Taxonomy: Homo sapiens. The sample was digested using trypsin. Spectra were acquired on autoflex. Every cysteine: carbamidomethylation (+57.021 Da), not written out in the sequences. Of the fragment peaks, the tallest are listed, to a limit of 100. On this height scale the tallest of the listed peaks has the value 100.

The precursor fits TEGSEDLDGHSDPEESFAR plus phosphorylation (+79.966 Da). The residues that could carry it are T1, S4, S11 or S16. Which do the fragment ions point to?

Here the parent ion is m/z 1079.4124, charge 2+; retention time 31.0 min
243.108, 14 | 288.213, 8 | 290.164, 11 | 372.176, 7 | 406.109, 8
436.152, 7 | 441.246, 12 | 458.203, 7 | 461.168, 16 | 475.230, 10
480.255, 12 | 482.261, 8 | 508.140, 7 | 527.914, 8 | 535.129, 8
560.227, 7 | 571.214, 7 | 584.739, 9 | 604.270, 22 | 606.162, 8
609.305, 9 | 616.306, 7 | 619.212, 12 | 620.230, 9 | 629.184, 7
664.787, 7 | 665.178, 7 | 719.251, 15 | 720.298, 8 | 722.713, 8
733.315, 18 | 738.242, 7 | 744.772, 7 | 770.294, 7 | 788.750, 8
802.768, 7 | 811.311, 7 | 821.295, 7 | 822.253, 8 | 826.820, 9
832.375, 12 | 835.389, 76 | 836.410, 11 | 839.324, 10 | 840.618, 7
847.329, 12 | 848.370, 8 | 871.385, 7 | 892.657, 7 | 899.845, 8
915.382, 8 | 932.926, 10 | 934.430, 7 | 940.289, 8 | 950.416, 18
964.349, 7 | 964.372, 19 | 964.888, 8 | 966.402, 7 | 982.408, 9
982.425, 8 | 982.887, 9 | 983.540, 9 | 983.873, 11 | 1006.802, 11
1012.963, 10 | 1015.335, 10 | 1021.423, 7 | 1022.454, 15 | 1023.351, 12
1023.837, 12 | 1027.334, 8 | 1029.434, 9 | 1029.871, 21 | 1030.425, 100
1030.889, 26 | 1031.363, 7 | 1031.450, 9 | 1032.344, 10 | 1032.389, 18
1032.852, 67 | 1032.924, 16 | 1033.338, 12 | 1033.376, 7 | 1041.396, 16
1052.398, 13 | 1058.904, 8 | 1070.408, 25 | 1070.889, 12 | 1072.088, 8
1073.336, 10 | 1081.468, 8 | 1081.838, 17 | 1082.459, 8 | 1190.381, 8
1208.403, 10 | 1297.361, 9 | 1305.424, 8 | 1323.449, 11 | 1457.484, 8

What is seen for y4 at 480.255, y7 at 835.389 and y8 at 950.416 fits S11 and does not fit S16. The ions b6 at 619.212, b8 at 847.329 and b10 at 1041.396 fit S11 and not S4. What is seen for b8 at 847.329, y17^2 at 964.372 and b10 at 1041.396 fits S11 and does not fit T1. The modification is on S11: TEGSEDLDGHS[Phospho]DPEESFAR.

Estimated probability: 0.99
Fragment matches: 480.255 y4, 609.305 y5, 619.212 b6, 664.787 y12-H3PO4^2, 770.294 y13^2, 835.389 y7, 847.329 b8, 915.382 y17-H3PO4^2, 950.416 y8, 964.372 y17^2, 1030.425 parent-H3PO4^2, 1041.396 b10, 1070.408 parent-H2O^2, 1070.889 parent-NH3^2, 1190.381 b11-H2O, 1208.403 b11, 1305.424 b12-H2O, 1323.449 b12